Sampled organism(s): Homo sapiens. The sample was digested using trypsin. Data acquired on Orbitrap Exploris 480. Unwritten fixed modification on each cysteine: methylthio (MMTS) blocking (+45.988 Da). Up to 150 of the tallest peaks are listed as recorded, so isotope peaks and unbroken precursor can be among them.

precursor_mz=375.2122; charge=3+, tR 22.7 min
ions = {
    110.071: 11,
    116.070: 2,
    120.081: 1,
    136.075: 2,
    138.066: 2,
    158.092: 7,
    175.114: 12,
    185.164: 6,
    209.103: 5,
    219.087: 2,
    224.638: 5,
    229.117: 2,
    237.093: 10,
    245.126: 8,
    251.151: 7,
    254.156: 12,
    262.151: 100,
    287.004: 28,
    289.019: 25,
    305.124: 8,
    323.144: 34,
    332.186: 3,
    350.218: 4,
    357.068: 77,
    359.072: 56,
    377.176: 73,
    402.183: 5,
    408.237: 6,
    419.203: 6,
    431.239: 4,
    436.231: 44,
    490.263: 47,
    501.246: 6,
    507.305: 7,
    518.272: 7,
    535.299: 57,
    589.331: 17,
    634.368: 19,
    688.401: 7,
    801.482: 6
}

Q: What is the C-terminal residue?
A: The residue is arginine (R).

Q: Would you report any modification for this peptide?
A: Modified: yes (deamidation on N8).

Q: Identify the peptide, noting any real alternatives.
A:
1. NAHLVVIN[Deamidated]SR (0.99)

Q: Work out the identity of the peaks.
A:
  262.151 y2
  377.176 y3
  535.299 b5
  490.263 y4
  436.231 b4
  323.144 b3
  634.368 b6
  589.331 y5
  110.071 immonium H
  245.126 y2-NH3
  251.151 internal-HL
  518.272 b5-NH3
  507.305 a5
  688.401 y6
  158.092 a2
  419.203 b4-NH3
  801.482 y7
  408.237 a4
  209.103 internal-AH
  350.218 internal-HLV
  229.117 internal-IN[Deamidated]

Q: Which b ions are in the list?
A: b3, b4, b5 and b6.

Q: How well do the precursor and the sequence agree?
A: Since the calculated m/z is 375.2121, the error works out to +0.2 ppm.

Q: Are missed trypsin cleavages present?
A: Count: 0.

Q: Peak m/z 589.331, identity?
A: At m/z 589.331: y5, corresponding to the last 5 residues (VINSR), charge 1+.